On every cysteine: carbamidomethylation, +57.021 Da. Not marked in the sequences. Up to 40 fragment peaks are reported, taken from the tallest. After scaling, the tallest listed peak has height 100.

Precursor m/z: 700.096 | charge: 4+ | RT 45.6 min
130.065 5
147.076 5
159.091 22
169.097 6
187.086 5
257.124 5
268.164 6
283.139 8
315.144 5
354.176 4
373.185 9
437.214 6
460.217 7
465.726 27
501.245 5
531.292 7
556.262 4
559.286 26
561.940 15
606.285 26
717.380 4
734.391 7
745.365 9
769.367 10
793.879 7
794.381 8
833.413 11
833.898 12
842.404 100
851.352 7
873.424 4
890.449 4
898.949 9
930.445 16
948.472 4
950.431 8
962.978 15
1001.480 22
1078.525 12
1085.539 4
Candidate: PAVSGFWQGALPGQAGTSHDVKPFSQQ [secure]
Elemental formula: C126H185N35O38
Theoretical neutral mass: 2796.3620 Da
Matched intensity: 74%
Bond coverage: 13 of 26
Measured neutral mass: 2796.355 Da
Order taken from the database: P1-A2, S4-F6, G13-S18, D20-K22, P23-Q26
Fragment assignments:
y16^2+	842.404
y5	606.285
b6	559.286
imm. W	159.091
b10	1001.480
b9	930.445
y16^3+	561.940
y19^2+	962.978
y16-NH3^2+	833.898
y17^2+	898.949
b7	745.365
internal-PGQ	283.139
y15^2+ iso1	794.381
a6	531.292
y15^2+	793.879
internal-PFSQ	460.217
b2	169.097
b3	268.164
y2-H2O	257.124
internal-WQ	315.144
y1	147.076
y8	948.472
internal-PGQA	354.176
y9	1085.539
b8	873.424

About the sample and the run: Material from Homo sapiens was analysed. Fragmentation = HCD.